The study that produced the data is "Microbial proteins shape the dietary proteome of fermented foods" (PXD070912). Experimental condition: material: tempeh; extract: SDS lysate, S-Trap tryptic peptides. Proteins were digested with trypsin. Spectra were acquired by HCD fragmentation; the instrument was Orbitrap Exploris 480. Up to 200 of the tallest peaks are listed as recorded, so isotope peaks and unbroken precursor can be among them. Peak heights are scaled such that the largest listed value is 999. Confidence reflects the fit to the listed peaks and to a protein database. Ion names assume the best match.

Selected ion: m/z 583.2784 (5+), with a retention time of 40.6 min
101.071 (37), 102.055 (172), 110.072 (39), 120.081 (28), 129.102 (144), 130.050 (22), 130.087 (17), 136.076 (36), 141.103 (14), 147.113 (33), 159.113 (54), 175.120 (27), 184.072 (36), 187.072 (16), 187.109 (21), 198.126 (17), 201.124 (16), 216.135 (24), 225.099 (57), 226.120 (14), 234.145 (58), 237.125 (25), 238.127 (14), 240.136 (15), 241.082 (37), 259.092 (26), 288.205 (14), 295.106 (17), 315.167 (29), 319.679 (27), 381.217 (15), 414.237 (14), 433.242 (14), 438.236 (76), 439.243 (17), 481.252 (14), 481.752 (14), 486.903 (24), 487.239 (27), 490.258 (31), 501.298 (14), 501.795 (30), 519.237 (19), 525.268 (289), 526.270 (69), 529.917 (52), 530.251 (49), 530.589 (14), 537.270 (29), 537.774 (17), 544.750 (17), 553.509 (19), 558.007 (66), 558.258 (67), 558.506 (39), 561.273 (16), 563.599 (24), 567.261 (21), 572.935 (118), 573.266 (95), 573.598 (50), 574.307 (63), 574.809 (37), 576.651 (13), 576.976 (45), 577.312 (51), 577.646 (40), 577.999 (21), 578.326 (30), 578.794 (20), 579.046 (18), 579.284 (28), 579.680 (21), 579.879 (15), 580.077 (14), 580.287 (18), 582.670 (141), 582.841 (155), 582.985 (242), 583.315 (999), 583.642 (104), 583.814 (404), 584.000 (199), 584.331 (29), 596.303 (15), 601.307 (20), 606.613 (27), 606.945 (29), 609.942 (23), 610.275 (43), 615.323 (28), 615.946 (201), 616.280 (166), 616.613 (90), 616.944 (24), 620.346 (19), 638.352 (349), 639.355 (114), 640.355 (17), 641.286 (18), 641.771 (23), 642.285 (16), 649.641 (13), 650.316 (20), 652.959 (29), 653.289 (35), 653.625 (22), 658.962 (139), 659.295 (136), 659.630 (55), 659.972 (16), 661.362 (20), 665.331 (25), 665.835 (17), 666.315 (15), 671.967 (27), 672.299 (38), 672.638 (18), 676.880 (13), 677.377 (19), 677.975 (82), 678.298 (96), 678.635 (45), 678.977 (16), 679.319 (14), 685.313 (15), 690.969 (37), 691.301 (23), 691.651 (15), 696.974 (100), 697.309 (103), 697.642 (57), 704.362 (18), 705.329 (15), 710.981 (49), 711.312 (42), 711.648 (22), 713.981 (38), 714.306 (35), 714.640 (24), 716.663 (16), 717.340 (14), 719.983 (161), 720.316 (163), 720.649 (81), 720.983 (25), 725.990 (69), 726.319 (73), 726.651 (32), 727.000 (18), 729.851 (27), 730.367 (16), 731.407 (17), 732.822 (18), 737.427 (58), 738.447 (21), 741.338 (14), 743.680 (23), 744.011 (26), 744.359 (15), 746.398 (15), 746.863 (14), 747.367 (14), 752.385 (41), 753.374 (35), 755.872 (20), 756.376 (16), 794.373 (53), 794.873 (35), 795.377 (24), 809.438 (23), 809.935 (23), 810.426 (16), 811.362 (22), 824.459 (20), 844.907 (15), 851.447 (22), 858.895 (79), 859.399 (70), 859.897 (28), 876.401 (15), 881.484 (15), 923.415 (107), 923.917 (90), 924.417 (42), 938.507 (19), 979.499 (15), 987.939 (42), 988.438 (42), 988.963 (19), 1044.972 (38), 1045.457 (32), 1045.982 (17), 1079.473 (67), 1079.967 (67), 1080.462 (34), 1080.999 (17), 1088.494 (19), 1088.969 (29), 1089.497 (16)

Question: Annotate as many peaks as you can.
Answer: [(147.113, "y1 +K"), (234.145, "y2 +S"), (381.217, "y3 +F"), (438.236, "y4 +G"), (525.268, "y5 +S"), (638.352, "y6 +L"), (319.679, "y6²⁺"), (737.427, "y7 +V"), (824.459, "y8 +S"), (881.484, "y9 +G"), (938.507, "y10 +G"), (225.099, "b2 +SH"), (537.270, "b10²⁺"), (601.307, "b11²⁺ +Q"), (665.331, "b12²⁺ +Q"), (729.851, "b13²⁺ +E"), (486.903, "b13³⁺"), (794.373, "b14²⁺ +E"), (529.917, "b14³⁺"), (858.895, "b15²⁺ +E"), (572.935, "b15³⁺"), (923.415, "b16²⁺ +E"), (615.946, "b16³⁺"), (987.939, "b17²⁺ +E"), (658.962, "b17³⁺"), (677.975, "b18³⁺ +G"), (1044.972, "b19²⁺ +G"), (696.974, "b19³⁺"), (725.990, "b20³⁺ +S"), (129.102, "y1-H2O"), (130.087, "y1-NH3"), (216.135, "y2-H2O"), (620.346, "y6-H2O"), (1079.473, "b20-H2O²⁺"), (579.680, "parent-H2O⁵⁺"), (579.879, "parent-NH3⁵⁺"), (159.113, "internal-SV-CO"), (187.072, "internal-EG"), (187.109, "internal-SV"), (201.124, "internal-LS"), (241.082, "internal-EE-H2O"), (259.092, "internal-EE"), (101.071, "imm Q"), (102.055, "imm E"), (110.072, "imm H"), (120.081, "imm F"), (439.243, "y4 M+1"), (487.239, "b13³⁺ M+1"), (526.270, "y5 M+1"), (530.251, "b14³⁺ M+1"), (530.589, "b14³⁺ M+2"), (537.774, "b10²⁺ M+1"), (573.266, "b15³⁺ M+1"), (573.598, "b15³⁺ M+2"), (580.077, "parent-NH3⁵⁺ M+1"), (616.280, "b16³⁺ M+1"), (616.613, "b16³⁺ M+2"), (616.944, "b16³⁺ M+3"), (639.355, "y6 M+1"), (640.355, "y6 M+2"), (659.295, "b17³⁺ M+1"), (659.630, "b17³⁺ M+2"), (665.835, "b12²⁺ M+1"), (697.309, "b19³⁺ M+1"), (697.642, "b19³⁺ M+2"), (726.319, "b20³⁺ M+1"), (726.651, "b20³⁺ M+2"), (794.873, "b14²⁺ M+1"), (795.377, "b14²⁺ M+2"), (859.399, "b15²⁺ M+1"), (859.897, "b15²⁺ M+2"), (923.917, "b16²⁺ M+1"), (924.417, "b16²⁺ M+2"), (988.438, "b17²⁺ M+1"), (1079.967, "b20-H2O²⁺ M+1"), (1080.462, "b20-H2O²⁺ M+2")]

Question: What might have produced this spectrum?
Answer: SHGGRKQGQHQQEEEEEGGSVLSGFSK (confident, 99%)

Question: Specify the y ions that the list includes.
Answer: y1, y2, y3, y4, y5, y6, y7, y8, y9 and y10.

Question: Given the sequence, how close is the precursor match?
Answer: From the calculated m/z, 583.2762, an error of +3.8 ppm follows.

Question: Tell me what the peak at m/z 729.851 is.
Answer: At m/z 729.851 the ion is b13²⁺, which denotes the first 13 residues (SHGGRKQGQHQQE), charge 2+.

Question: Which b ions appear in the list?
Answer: b2, b10, b11, b12, b13, b14, b15, b16, b17, b18, b19 and b20.